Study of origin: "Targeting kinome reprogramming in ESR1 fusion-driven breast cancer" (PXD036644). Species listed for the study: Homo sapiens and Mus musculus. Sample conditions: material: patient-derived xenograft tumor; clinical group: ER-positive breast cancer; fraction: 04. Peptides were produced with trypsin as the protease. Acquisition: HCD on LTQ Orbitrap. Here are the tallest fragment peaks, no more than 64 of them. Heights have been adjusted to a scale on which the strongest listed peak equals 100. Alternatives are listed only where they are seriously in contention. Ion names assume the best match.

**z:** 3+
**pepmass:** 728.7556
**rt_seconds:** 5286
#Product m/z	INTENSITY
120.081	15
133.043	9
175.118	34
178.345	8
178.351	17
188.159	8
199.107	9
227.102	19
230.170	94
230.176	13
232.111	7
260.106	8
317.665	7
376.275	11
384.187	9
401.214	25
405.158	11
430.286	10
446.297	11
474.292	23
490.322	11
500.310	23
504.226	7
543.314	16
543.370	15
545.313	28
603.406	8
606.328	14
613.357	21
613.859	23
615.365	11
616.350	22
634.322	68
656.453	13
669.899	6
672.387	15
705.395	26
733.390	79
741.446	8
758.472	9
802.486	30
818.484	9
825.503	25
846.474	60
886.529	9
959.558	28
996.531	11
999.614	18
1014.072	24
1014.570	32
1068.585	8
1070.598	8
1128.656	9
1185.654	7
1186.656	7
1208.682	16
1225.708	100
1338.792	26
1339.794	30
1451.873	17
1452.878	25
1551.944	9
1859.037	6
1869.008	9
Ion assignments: 120.081 = imm. F, 133.043 = imm. C(cam), 175.118 = y1, 199.107 = int. PE-CO, 227.102 = int. PE, 230.170 = cleaved tag, 232.111 = int. C[Carbamidomethyl]V-CO, 260.106 = int. C[Carbamidomethyl]V, 384.187 = y3-NH3, 401.214 = y3, 446.297 = a2, 474.292 = b2, 500.310 = y6 2+, 606.328 = a3, 613.357 = y8 2+, 613.859 = y8 2+ iso1, 634.322 = b3, 669.899 = y9 2+, 705.395 = a4, 733.390 = b4, 741.446 = y4-NH3, 758.472 = y4, 818.484 = a5, 825.503 = int. PEIQK[TMT6plex], 846.474 = b5, 886.529 = y5, 959.558 = b6, 999.614 = y6, 1128.656 = y7, 1185.654 = b8, 1186.656 = b8 iso1, 1208.682 = y8-NH3, 1225.708 = y8, 1338.792 = y9, 1339.794 = y9 iso1, 1451.873 = y10, 1452.878 = y10 iso1
Peptide call: [TMT6plex]-PFC[Carbamidomethyl]VILPEIQK[TMT6plex]PER
Estimated probability: 99%
Monoisotopic mass: 2183.2542 Da | Precursor mass error: -4.2 ppm | Explained intensity: 72% | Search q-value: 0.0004 | Measured neutral mass: 2183.245 Da | Order not fixed by the main ion series: P1-F2, P12-E13